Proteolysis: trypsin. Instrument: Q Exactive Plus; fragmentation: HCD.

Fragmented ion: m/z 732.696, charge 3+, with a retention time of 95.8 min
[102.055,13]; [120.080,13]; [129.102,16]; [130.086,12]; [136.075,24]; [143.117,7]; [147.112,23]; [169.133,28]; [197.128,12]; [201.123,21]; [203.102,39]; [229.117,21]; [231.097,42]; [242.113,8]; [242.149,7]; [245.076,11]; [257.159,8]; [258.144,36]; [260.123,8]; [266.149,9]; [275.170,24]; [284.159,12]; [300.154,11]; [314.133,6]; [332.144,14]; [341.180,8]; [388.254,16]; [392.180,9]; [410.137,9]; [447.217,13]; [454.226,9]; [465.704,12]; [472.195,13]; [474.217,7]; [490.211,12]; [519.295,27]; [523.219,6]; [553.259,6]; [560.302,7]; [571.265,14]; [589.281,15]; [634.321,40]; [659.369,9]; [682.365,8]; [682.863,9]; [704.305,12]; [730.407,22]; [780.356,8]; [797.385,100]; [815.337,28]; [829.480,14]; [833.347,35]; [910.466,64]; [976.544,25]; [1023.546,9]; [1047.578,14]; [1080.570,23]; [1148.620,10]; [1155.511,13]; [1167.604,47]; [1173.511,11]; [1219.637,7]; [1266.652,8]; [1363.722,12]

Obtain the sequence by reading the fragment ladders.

The precursor at m/z 732.696, charge 3+, has a neutral mass of 2195.066 Da.

y series, C-terminal end first, starting from the mass of water plus a proton (19.018):
y1 147.112: +128.094 = K
y2 275.170: +128.058 = Q
y3 388.254: +113.084 = L/I
y4 519.295: +131.041 = M
y5 634.321: +115.026 = D
y6 797.385: +163.064 = Y
y7 910.466: +113.081 = L/I
y8 1023.546: +113.080 = L/I
y9 1080.570: +57.024 = G
y10 1167.604: +87.034 = S
y12 1363.722: +196.118 = perhaps P + V (order unknown)
MH+ exceeds the last y ion by 832.35, corresponding to unidentified residues

b ladder as read from the N-terminus, with a proton (1.007) as the base:
b2 231.097: +230.090 = perhaps E + T, or M + V (order unknown)
b3 332.144: +101.047 = T
b5 490.211: +158.067 = perhaps A + S, or G + T (order unknown)
b6 589.281: +99.070 = V
b7 704.305: +115.024 = D
b8 833.347: +129.042 = E
b? 1173.511: +340.164 = unidentified residues

The steps fix [230.090 Da]T[158.067 Da]VDE[196.118 Da]SGLLYDMLQK, where a mass stands for residues that they leave open. L is written for L/I.

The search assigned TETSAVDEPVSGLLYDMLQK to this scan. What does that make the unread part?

TE accounts for the 230.090 gap (calc. 230.090).
SA accounts for the 158.067 gap (calc. 158.069).
PV accounts for the 196.118 gap (calc. 196.121).
The whole peptide comes to 2195.067 Da, against 2195.066 measured.

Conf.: secure
Marked peaks: 102.055: imm. E, 129.102: y1-H2O, 130.086: y1-NH3, 136.075: imm. Y, 147.112: y1, 169.133: internal PV-CO, 197.128: internal PV, 203.102: a2, 231.097: b2, 242.113: internal TSA-H2O, 242.149: internal LQ, 245.076: internal DE, 257.159: y2-H2O, 258.144: y2-NH3, 260.123: internal TSA, 266.149: internal PVS-H2O, 275.170: y2, 284.159: internal PVS, 314.133: b3-H2O, 332.144: b3, 341.180: internal PVSG, 388.254: y3, 392.180: internal LYD, 410.137: internal YDM, 447.217: y7-NH3^2, 472.195: b5-H2O, 490.211: b5, 519.295: y4, 523.219: internal LYDM, 571.265: b6-H2O, 589.281: b6, 634.321: y5, 682.365: y12^2, 682.863: y12^2 iso1, 704.305: b7, 780.356: y6-NH3, 797.385: y6, 815.337: b8-H2O, 833.347: b8, 910.466: y7, 1023.546: y8, 1080.570: y9, 1155.511: b12-H2O, 1167.604: y10, 1173.511: b12, 1363.722: y12